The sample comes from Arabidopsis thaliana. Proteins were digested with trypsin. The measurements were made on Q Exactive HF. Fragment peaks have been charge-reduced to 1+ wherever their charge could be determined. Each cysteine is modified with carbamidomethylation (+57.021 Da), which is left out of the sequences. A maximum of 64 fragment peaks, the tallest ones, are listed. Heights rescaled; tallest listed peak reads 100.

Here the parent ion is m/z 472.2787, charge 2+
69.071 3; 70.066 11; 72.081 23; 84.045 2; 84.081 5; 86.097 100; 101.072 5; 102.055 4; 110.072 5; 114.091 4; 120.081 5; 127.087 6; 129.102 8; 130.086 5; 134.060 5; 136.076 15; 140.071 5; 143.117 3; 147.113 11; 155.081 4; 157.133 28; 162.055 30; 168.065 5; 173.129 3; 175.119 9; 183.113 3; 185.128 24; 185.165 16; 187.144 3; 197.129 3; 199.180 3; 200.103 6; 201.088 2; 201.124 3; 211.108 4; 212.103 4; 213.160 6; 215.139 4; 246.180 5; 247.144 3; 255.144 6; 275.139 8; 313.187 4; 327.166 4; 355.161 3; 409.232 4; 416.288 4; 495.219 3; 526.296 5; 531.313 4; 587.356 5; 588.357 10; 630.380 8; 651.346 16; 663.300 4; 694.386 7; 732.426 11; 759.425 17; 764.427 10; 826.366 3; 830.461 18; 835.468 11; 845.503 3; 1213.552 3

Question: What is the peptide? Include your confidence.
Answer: IAEVDGLVK
Confidence: near certain
Runners-up: none in contention

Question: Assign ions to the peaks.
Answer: {"147.113": "y1", "246.180": "y2", "416.288": "y4", "531.313": "y5", "630.380": "y6", "759.425": "y7", "830.461": "y8", "185.128": "b2", "129.102": "y1-H2O", "130.086": "y1-NH3", "157.133": "a2", "185.165": "int. LV-CO", "201.088": "int. AE", "213.160": "int. LV", "72.081": "imm. V", "84.045": "imm. E-H2O", "84.081": "imm. K-NH3", "86.097": "imm. L/I", "102.055": "imm. E"}

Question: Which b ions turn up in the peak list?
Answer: b2.

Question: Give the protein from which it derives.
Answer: SUN domain-containing protein 1 (SUN1, Q9FF75), residues 158 to 166 (other genes whose proteins hold it: 3).

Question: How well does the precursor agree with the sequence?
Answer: The theoretical value, m/z 472.2766, yields a relative error of +4.5 ppm.

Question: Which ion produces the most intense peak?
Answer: The ion observed at m/z 86.097 is imm. L/I. It represents the immonium ion of leucine or isoleucine.